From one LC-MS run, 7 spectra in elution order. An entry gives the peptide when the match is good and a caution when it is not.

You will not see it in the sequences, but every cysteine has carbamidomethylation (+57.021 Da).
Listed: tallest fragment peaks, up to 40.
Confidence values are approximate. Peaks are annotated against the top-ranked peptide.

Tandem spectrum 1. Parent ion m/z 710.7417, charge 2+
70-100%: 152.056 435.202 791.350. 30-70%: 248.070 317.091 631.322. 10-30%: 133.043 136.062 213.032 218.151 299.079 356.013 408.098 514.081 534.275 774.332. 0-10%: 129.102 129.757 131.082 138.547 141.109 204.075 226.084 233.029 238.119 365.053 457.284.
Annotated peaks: 218.151 y2, 248.070 b2, 129.102 y1-H2O, 317.091 b3-H3PO4, 133.043 C(cam) immonium
Likeliest peptide: SCS[Phospho]AS[Phospho]CVPHGAK
Match probability: 0.80
Not ruled out: S[Phospho]CSAS[Phospho]CVPHGAK (prob. 0.05)

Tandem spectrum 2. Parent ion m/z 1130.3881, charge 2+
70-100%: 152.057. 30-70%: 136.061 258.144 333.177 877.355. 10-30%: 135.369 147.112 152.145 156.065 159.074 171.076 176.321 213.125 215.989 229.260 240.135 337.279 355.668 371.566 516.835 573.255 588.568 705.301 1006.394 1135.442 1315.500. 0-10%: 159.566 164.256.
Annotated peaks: 147.112 y1, 333.177 y3, 705.301 y6, 877.355 y8, 1006.394 y9, 1135.442 y10, 159.074 b2, 258.144 b3, 573.255 y5-NH3, 240.135 b3-H2O
Likeliest peptide: TGVTS[Phospho]TS[Phospho]DSEEEGDDQEGEK
Match probability: 0.20
Not ruled out: TGVTSTS[Phospho]DS[Phospho]EEEGDDQEGEK (prob. 0.10); TGVTS[Phospho]TSDS[Phospho]EEEGDDQEGEK (prob. 0.10); TGVTST[Phospho]S[Phospho]DSEEEGDDQEGEK (prob. 0.10)

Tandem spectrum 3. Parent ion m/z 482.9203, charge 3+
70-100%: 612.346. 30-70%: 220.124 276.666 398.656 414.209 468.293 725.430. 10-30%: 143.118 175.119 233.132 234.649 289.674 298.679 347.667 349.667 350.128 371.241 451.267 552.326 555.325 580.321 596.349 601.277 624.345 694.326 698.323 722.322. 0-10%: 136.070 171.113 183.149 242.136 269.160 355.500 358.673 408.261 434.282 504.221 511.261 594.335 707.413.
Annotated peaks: 175.119 y1, 371.241 y3, 468.293 y4, 234.649 y4 2+, 555.325 y5, 612.346 y6, 725.430 y7, 722.322 b6, 451.267 y4-NH3, 269.160 y5-H2O 2+, 594.335 y6-H2O, 707.413 y7-H2O, 414.209 b4-H3PO4, 511.261 b5-H3PO4, 624.345 b6-H3PO4, 694.326 a6, 143.118 IG-CO internal, 171.113 IG internal
Likeliest peptide: RSTS[Phospho]PIIGSPPVR
Match probability: 0.70
Not ruled out: RS[Phospho]TSPIIGSPPVR (prob. 0.15); RST[Phospho]SPIIGSPPVR (prob. 0.15)

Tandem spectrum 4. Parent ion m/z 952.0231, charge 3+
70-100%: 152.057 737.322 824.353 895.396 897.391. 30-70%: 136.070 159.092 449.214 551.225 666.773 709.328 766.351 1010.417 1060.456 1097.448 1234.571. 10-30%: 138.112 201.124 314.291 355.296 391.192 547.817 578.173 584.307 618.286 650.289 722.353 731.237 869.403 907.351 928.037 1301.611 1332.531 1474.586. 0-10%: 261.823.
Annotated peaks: 391.192 y3, 551.225 y4, 650.289 y5, 737.322 y6, 824.353 y7, 895.396 y8, 1010.417 y9, 1097.448 y10, 449.214 b3, 709.328 b5, 766.351 b6, 897.391 b7, 1060.456 b8
Likeliest peptide: RYEPYGMYS[Phospho]DDDANSDASSVCSER
Match probability: 0.95
Not ruled out: n/a

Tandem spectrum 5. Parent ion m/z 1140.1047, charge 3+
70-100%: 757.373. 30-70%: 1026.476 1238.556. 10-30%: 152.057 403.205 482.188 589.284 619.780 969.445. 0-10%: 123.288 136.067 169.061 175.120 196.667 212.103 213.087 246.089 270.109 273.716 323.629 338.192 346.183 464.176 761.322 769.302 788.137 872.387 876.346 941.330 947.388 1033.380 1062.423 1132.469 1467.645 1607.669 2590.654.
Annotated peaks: 175.120 y1, 346.183 y4, 403.205 y5, 589.284 y6, 757.373 y8, 969.445 y10, 1026.476 y11, 1238.556 y13, 619.780 y13 2+, 1132.469 b11, 169.061 b2-NH3, 212.103 PN internal, 213.087 PD internal, 246.089 NM internal, 270.109 PDG internal, 482.188 PDGPD internal
Likeliest peptide: GQPGPNHEEDADS[Phospho]YENMDNPDGPDPAWGGGGR
Match probability: 0.75
Not ruled out: GQPGPNHEEDADSY[Phospho]ENMDNPDGPDPAWGGGGR (prob. 0.15)

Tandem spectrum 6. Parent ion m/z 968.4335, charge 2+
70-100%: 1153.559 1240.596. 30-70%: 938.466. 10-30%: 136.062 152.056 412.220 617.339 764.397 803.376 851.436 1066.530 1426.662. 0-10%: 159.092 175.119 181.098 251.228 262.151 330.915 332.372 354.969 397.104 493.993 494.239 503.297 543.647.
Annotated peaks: 175.119 y1, 503.297 y4, 617.339 y5, 764.397 y6, 851.436 y7, 938.466 y8, 1066.530 y9, 1153.559 y10, 1240.596 y11, 1426.662 y12, 412.220 b4-H3PO4, 159.092 W immonium
Likeliest peptide: LT[Phospho]QSWSSQSSFNSLQR
Match probability: 0.50
Not ruled out: LTQS[Phospho]WSSQSSFNSLQR (prob. 0.45)

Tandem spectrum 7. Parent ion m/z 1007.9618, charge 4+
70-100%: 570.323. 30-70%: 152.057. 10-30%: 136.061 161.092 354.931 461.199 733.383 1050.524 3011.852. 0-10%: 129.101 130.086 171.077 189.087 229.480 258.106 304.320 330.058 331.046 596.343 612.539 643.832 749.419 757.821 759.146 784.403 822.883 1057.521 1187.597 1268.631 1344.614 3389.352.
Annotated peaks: 570.323 y6, 733.383 y7, 1050.524 y10, 1187.597 y11, 643.832 y12 2+, 822.883 y16 2+, 189.087 b2, 461.199 b5, 129.101 y1-H2O, 130.086 y1-NH3, 1268.631 y12-H2O, 171.077 b2-H2O, 258.106 b3-H2O, 161.092 a2
Likeliest peptide: TSSNASTISGRLS[Phospho]PIMTEQDDLGEGDVHSMVYPPSAAK
Match probability: 0.40
Not ruled out: TSSNASTIS[Phospho]GRLSPIMTEQDDLGEGDVHSMVYPPSAAK (prob. 0.10)

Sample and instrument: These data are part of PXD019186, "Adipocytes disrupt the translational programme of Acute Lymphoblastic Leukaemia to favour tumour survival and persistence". In terms of species, the sample is from Homo sapiens. The study asks how bone marrow adipocytes change the signalling of acute lymphoblastic leukaemia cells. Nalm-6 cells were co-cultured with 3T3-L1 adipocytes or pre-adipocytes for 24 or 72 h, then profiled by label-free phosphoproteomics. There were two biological replicates per condition, each injected twice. Nalm-6 cells isolated from co-culture, lysed in urea buffer, reduced, alkylated and trypsin digested; desalted on Oasis HLB, phosphopeptides enriched with TiO2; nanoLC (EASY-Spray C18) Q Exactive Plus, data-dependent top-15 HCD. Digestion was done with trypsin.